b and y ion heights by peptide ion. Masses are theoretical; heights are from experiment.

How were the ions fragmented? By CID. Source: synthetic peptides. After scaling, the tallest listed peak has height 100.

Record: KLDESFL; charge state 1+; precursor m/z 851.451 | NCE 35
279.170 3 y2
357.213 18 b3
366.202 2 y3
486.256 18 b4
495.245 2 y4
573.288 31 b5
610.272 3 y5
720.356 100 b6
723.356 8 y6

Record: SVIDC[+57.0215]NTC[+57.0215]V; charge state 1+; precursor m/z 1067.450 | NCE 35
379.165 4 y3
415.219 5 b4
493.208 8 y4
575.249 20 b5
653.238 33 y5
689.292 23 b6
768.265 54 y6
790.340 100 b7
881.349 92 y7
950.371 71 b8

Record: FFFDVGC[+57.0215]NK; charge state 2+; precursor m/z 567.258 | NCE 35
261.156 1 y2
295.144 30 b2
420.189 4 y7^2+
421.186 4 y3
442.213 8 b3
478.208 34 y4
557.239 12 b4
577.276 14 y5
656.308 18 b5
692.303 25 y6
713.329 3 b6
839.372 100 y7
873.360 2 b7
986.440 3 y8
987.403 3 b8

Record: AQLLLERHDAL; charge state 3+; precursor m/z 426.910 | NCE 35
132.102 3 y1
200.103 10 b2
203.139 2 y2
306.167 5 y5^2+
313.187 7 b3
370.688 8 y6^2+
412.753 3 b7^2+
481.283 2 b8^2+
483.772 53 y8^2+
539.355 84 b5
540.314 100 y9^2+
574.315 45 b10^2+
604.343 6 y10^2+
611.326 2 y5
740.369 5 y6
853.453 2 y7

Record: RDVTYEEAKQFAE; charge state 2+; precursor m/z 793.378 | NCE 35
272.135 7 b2
347.182 10 y6^2+
366.166 4 y3
371.204 7 b3
411.703 1 y7^2+
447.204 5 b7^2+
472.251 10 b4
476.225 34 y8^2+
494.225 9 y4
546.770 18 b9^2+
557.756 6 y9^2+
608.280 3 y10^2+
610.799 43 b10^2+
622.320 11 y5
635.315 33 b5
657.814 6 y11^2+
684.333 87 b11^2+
693.357 24 y6
715.328 5 y12^2+
719.852 64 b12^2+
764.357 59 b6
822.399 11 y7
893.400 78 b7
951.442 8 y8
964.437 91 b8
1092.532 100 b9
1114.505 5 y9
1215.553 4 y10
1220.591 14 b10
1314.621 6 y11
1367.659 1 b11
1429.648 2 y12

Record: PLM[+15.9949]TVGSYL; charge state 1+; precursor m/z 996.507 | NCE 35
358.180 16 b3
459.227 14 b4
538.287 4 y5
558.296 21 b5
615.317 14 b6
639.335 2 y6
702.349 32 b7
786.370 33 y7
865.412 100 b8
899.454 14 y8

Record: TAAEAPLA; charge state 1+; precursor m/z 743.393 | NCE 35
244.129 4 b3
300.192 95 y3
371.229 28 y4
373.172 4 b4
444.209 100 b5
500.271 6 y5
541.262 12 b6
571.309 15 y6
654.346 79 b7

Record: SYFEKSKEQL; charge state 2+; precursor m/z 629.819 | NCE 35
251.103 17 b2
260.160 17 y2
328.158 28 b5^2+
366.716 7 y6^2+
371.674 14 b6^2+
389.203 10 y3
398.171 31 b3
431.237 14 y7^2+
435.721 7 b7^2+
500.243 28 b8^2+
504.772 69 y8^2+
517.298 34 y4
527.214 72 b4
564.272 59 b9^2+
586.303 79 y9^2+
604.330 100 y5
655.309 17 b5
732.425 45 y6
742.341 17 b6
861.468 52 y7
870.436 28 b7
999.478 45 b8
1008.536 38 y8

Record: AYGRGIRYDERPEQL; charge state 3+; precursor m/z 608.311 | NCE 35
387.722 13 b7^2+
448.230 4 b4
469.254 4 b8^2+
486.256 5 y4
526.767 100 b9^2+
591.289 16 b10^2+
642.357 9 y5
659.841 2 y10^2+
669.339 13 b11^2+
688.352 13 y11^2+
771.400 55 y6
774.437 29 b7
782.387 7 b13^2+
886.427 4 y7
1049.490 5 y8

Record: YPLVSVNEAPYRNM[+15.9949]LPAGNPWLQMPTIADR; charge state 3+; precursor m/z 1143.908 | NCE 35
361.183 4 y3
374.207 4 b3
473.276 12 b4
474.267 5 y4
560.308 7 b5
575.315 3 y5
615.819 3 y10^2+
659.376 4 b6
664.345 32 y11^2+
672.367 53 y6
695.362 3 b12^2+
721.366 4 y12^2+
749.877 3 y13^2+
773.419 3 b7
785.396 4 y14^2+
803.408 45 y7
825.901 9 b14^2+
833.922 53 y15^2+
882.443 25 b15^2+
890.464 12 y16^2+
902.462 11 b8
931.467 47 y8
963.982 4 y17^2+
966.488 11 b17^2+
973.499 16 b9
994.999 5 b18^2+
1021.003 13 y18^2+
1044.551 40 y9
1052.020 59 b19^2+
1070.552 7 b10
1099.054 8 y19^2+
1100.546 9 b20^2+
1180.586 8 y20^2+
1193.586 13 b21^2+
1229.112 27 y21^2+
1230.630 43 y10
1233.615 17 b11
1250.128 13 b22^2+
1264.630 51 y22^2+
1314.157 21 b23^2+
1327.683 81 y11
1379.678 21 b24^2+
1386.173 57 y24^2+
1389.716 8 b12
1428.204 4 b25^2+
1435.707 7 y25^2+
1441.726 9 y12
1479.224 100 y26^2+
1498.747 17 y13
1503.759 4 b13
1528.758 29 y27^2+
1569.784 3 y14
1570.788 8 b28^2+
1585.300 23 y28^2+
1628.302 8 b29^2+
1633.826 3 y29^2+
1650.794 5 b14
1666.837 24 y15
1763.879 19 b15
1779.921 1 y16
1931.968 1 b17

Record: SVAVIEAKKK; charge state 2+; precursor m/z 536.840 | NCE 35
187.108 13 b2
258.145 28 b3
275.208 8 y2
357.213 16 b4
358.737 6 y6^2+
399.740 5 b8^2+
403.303 5 y3
408.271 8 y7^2+
443.790 100 y8^2+
463.787 4 b9^2+
470.297 14 b5
474.340 19 y4
493.324 11 y9^2+
599.340 8 b6
603.382 26 y5
670.377 7 b7
716.466 62 y6
798.472 6 b8
815.535 21 y7
886.572 32 y8
926.567 32 b9

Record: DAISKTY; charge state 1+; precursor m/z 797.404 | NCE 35
283.129 1 y2
300.155 13 b3
387.187 35 b4
411.224 11 y3
498.256 29 y4
515.282 35 b5
611.340 11 y5
616.330 100 b6
682.377 26 y6

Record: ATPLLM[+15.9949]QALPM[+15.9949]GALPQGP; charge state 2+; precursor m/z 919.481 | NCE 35
398.203 14 y4
511.287 5 y5
643.348 2 b6
771.407 2 b7
842.444 9 b8
883.434 100 y9
955.528 50 b9
996.518 11 y10
1067.555 2 y11
1195.614 3 y12
1199.616 2 b11
1327.675 6 b13
1342.649 2 y13
1440.759 24 b14
1455.733 1 y14